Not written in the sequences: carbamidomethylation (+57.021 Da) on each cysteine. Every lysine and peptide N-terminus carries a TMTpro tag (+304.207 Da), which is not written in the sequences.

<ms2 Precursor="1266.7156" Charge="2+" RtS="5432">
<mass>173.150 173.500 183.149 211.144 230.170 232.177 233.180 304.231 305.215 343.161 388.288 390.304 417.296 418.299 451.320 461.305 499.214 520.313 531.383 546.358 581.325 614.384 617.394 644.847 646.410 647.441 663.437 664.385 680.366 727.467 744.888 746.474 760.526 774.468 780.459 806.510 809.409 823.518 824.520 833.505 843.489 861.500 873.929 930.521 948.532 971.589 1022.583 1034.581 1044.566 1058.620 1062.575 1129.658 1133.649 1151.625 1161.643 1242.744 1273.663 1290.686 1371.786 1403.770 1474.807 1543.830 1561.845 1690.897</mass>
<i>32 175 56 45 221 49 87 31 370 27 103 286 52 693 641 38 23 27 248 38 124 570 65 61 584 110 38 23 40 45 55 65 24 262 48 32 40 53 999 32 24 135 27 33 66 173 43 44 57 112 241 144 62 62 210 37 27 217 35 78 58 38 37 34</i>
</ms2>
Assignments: 451.32 y1; 614.38 y2; 727.47 y3; 824.52 y4; 971.59 y5; 1058.62 y6; 1129.66 y7; 1242.74 y8; 1371.79 y9; 418.30 b1; 531.38 b2; 646.41 b3; 774.47 b4; 861.50 b5; 948.53 b6; 1062.58 b7; 1161.64 b8; 1290.69 b9; 1403.77 b10; 1474.81 b11; 1561.85 b12; 806.51 y4-H2O; 843.49 b5-H2O; 930.52 b6-H2O; 1044.57 b7-H2O; 1273.66 b9-NH3; 1543.83 b12-H2O; 1690.90 b13-H2O; 390.30 a1; 746.47 a4; 833.51 a5; 1034.58 a7; 1133.65 a8; 183.15 internal-PI-CO; 211.14 internal-PI; 343.16 internal-NVE; 305.22 tag ion
Possible peptides: {"IIDQSSNVEIASFPIYK": "almost certain, 99%"}
Mods: only the fixed ones
Chemical formula: C104[13C]14H188N22[15N]4O34
Monoisotopic mass: 2531.4132 Da
Precursor error: +1.3 ppm
Intensity explained: 80%
Bonds covered: 16 of 16
From protein: RAB GTPase activating protein 1-like (Rabgap1l, A0A8I6AXS5)
Protein's organism: Rattus norvegicus

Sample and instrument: Organism of origin: Rattus norvegicus. Enzyme: trypsin. Data were collected with HCD fragmentation on Orbitrap Fusion.